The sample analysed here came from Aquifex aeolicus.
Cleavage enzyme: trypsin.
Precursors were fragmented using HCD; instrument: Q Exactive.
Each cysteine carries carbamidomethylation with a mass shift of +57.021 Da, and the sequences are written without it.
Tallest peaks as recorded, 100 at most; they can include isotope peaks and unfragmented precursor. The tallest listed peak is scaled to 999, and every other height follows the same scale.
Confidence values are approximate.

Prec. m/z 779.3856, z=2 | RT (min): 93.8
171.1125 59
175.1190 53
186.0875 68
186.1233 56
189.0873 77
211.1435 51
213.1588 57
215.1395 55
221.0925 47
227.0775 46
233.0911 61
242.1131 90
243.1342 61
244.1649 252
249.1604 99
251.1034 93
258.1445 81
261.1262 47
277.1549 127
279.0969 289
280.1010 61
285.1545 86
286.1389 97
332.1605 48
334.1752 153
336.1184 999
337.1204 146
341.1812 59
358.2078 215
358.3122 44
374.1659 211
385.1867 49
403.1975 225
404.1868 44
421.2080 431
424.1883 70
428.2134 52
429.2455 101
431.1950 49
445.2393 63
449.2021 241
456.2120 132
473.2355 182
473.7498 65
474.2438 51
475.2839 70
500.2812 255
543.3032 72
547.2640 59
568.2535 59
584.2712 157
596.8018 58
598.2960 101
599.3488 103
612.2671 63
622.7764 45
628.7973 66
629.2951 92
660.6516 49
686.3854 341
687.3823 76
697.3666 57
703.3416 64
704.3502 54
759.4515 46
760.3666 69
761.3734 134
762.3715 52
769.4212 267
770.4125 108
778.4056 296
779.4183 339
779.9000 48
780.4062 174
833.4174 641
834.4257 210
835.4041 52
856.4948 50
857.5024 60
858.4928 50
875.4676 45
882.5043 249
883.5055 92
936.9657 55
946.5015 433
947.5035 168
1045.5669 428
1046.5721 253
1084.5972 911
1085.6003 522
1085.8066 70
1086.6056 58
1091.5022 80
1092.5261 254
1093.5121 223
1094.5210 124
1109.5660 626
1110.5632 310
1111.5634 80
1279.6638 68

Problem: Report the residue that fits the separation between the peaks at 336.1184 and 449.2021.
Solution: The gap comes to 113.0837. The residue that fits is leucine or isoleucine (L/I), residue mass 113.0841.

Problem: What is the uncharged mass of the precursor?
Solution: The value is 1556.757 Da, the product of (m/z − 1.00728) and 2.

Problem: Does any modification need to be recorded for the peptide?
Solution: Yep: oxidation on M7.

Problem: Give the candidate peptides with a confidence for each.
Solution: YDGIYIM(ox)SVAANPK - 99%

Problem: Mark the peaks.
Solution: internal GI 171.1125 | internal AN 186.0875 | y2 244.1649 | internal IY-CO 249.1604 | a2 251.1034 | internal SVA 258.1445 | internal IM(ox) 261.1262 | internal IY 277.1549 | b2 279.0969 | b2 13C 280.1010 | internal DGI 286.1389 | internal GIY 334.1752 | b3 336.1184 | b3 13C 337.1204 | y3-NH3 341.1812 | y3 358.2078 | a4 421.2080 | internal YIM(ox) 424.1883 | y4 429.2455 | b4-H2O 431.1950 | b4 449.2021 | y9 2+ 473.7498 | y5 500.2812 | a5 584.2712 | y6 599.3488 | b5 612.2671 | y7 686.3854 | y7 13C 687.3823 | y8-CH4SO 769.4212 | y8 833.4174 | y8 13C 834.4257 | y9-CH4SO 882.5043 | y9-CH4SO 13C 883.5055 | y9 946.5015 | y9 13C 947.5035 | y10-CH4SO 1045.5669 | y10-CH4SO 13C 1046.5721 | y10 1109.5660 | y10 13C 1110.5632 | y10 13C2 1111.5634 | y12 1279.6638

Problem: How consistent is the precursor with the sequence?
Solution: The mass error is +1.4 ppm, as the calculated m/z is 779.3845.

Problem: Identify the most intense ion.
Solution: The ion at m/z 336.1184 is b3, corresponding to the first 3 residues (YDG), charge 1+.

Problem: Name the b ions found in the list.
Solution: b2, b3, b4 and b5.

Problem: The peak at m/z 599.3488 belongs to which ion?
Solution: m/z 599.3488 is due to y6, that is, the last 6 residues (VAANPK), charge 1+.